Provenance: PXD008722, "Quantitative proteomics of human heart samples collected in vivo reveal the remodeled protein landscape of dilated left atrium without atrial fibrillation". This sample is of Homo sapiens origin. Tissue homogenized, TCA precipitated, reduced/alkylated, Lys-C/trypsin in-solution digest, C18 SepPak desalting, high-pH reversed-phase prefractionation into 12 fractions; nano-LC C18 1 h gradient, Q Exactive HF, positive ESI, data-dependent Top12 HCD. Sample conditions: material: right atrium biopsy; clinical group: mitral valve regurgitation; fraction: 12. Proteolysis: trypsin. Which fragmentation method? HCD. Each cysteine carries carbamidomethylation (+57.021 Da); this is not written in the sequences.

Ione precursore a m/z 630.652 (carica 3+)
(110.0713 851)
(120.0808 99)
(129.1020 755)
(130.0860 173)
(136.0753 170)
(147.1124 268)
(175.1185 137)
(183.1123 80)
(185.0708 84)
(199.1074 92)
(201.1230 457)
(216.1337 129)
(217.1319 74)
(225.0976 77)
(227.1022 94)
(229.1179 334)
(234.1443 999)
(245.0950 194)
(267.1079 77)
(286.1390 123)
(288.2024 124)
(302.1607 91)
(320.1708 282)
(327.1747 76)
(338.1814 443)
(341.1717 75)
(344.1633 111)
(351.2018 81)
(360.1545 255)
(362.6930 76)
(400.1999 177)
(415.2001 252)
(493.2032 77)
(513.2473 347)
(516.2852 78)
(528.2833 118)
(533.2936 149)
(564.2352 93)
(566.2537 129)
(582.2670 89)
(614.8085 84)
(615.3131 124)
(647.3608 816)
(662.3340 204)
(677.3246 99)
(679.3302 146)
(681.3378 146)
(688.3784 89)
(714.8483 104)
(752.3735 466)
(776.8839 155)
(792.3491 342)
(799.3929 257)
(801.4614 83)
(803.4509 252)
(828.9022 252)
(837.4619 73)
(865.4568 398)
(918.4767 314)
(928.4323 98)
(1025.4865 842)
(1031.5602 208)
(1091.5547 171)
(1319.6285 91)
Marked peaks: 147.11 [y1]; 234.14 [y2]; 533.29 [y5]; 662.33 [y6]; 799.39 [y7]; 400.20 [y7 2+]; 928.43 [y8]; 1025.49 [y9]; 513.25 [y9 2+]; 776.88 [y14 2+]; 201.12 [b2]; 338.18 [b3]; 582.27 [b5]; 681.34 [b6]; 341.17 [b6 2+]; 752.37 [b7]; 865.46 [b8]; 1091.55 [b10]; 614.81 [b11 2+]; 679.33 [b12 2+]; 714.85 [b13 2+]; 828.90 [b15 2+]; 129.10 [y1-H2O]; 130.09 [y1-NH3]; 216.13 [y2-H2O]; 183.11 [b2-H2O]; 320.17 [b3-H2O]; 688.38 [b7-CH4SO]; 801.46 [b8-CH4SO]; 837.46 [a8]; 199.11 [int PE-CO]; 225.10 [int SH]; 227.10 [int PE]; 229.12 [int LD]; 245.10 [int PM[Oxidation]]; 267.11 [int EH]; 344.16 [int PM[Oxidation]V]; 415.20 [int PM[Oxidation]VA]; 493.20 [int PEHE]; 528.28 [int PM[Oxidation]VAI]; 564.24 [int PEHEA]; 677.32 [int PEHEAL]; 110.07 [immonium H]; 615.31 [b11 2+ iso1]
Possible identities:
#1 LSHPM[Oxidation]VAIPEHEALDSK (confidence 0.99)
Formula: C82H132N22O27S; Monoisotopic mass: 1888.9353 Da; Share of listed intensity explained: 75%; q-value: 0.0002; From protein: Muscular LMNA-interacting protein (MLIP, Q5VWP3); Species: Homo sapiens; Observed mass: 1888.934 Da; Order taken from the database: L1-S2, P4-M5, L14-D15